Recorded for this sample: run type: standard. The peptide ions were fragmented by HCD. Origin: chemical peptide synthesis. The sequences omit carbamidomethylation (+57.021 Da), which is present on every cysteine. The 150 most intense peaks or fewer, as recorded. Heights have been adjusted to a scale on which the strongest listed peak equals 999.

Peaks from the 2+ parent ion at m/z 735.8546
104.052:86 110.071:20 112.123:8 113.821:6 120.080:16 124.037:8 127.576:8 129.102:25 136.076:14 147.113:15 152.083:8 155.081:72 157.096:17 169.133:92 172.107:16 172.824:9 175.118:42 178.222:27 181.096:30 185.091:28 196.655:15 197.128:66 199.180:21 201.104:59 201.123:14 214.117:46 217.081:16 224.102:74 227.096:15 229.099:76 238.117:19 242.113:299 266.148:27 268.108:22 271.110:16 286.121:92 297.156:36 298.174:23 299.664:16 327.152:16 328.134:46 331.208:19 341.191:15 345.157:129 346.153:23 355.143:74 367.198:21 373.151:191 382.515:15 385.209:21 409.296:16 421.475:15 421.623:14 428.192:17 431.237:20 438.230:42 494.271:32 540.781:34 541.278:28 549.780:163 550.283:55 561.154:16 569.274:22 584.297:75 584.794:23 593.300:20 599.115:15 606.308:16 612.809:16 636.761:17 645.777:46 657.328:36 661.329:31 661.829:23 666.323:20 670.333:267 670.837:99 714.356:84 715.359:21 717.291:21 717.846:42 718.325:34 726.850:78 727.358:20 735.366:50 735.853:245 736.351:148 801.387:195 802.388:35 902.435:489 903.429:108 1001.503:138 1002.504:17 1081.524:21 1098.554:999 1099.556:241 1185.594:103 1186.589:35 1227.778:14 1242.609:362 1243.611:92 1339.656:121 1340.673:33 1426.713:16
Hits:
  MPGSPVTSGYYGVR	almost certain
Elemental formula: C65H99N17O20S | Theoretical neutral mass: 1469.6973 Da | Precursor error: -1.8 ppm | Share of listed intensity explained: 80% | Bonds covered: 12 of 13
Peak labels: imm. M at 104.052; internal-GV-CO at 129.102; imm. Y at 136.076; internal-PG at 155.081; internal-GV at 157.096; internal-PV-CO at 169.133; y1 at 175.118; internal-SP at 185.091; internal-PV at 197.128; a2 at 201.104; internal-VT at 201.123; internal-PGS-H2O at 224.102; b2 at 229.099; internal-PGS at 242.113; b3-H2O at 268.108; b3 at 286.121; internal-PVT at 298.174; y3 at 331.208; a4 at 345.157; b4-H2O at 355.143; b4 at 373.151; internal-SPVT at 385.209; internal-PGSPV at 438.230; y4 at 494.271; y10-H2O++ at 540.781; a6 at 541.278; y10++ at 549.780; y10++ iso1 at 550.283; b6 at 569.274; y11-H2O++ at 584.297; y11-H2O++ iso1 at 584.794; y11++ at 593.300; y12-H2O++ at 612.809; y5 at 657.328; y13-H2O++ at 661.329; y13-H2O++ iso1 at 661.829; y6 at 714.356; y6 iso1 at 715.359; parent-H2O++ at 726.850; parent-H2O++ iso1 at 727.358; parent++ at 735.853; parent++ iso1 at 736.351; y7 at 801.387; y7 iso1 at 802.388; y8 at 902.435; y9 at 1001.503; y9 iso1 at 1002.504; y10-NH3 at 1081.524; y10 at 1098.554; y10 iso1 at 1099.556; y11 at 1185.594; y11 iso1 at 1186.589; y12 at 1242.609; y12 iso1 at 1243.611; y13 at 1339.656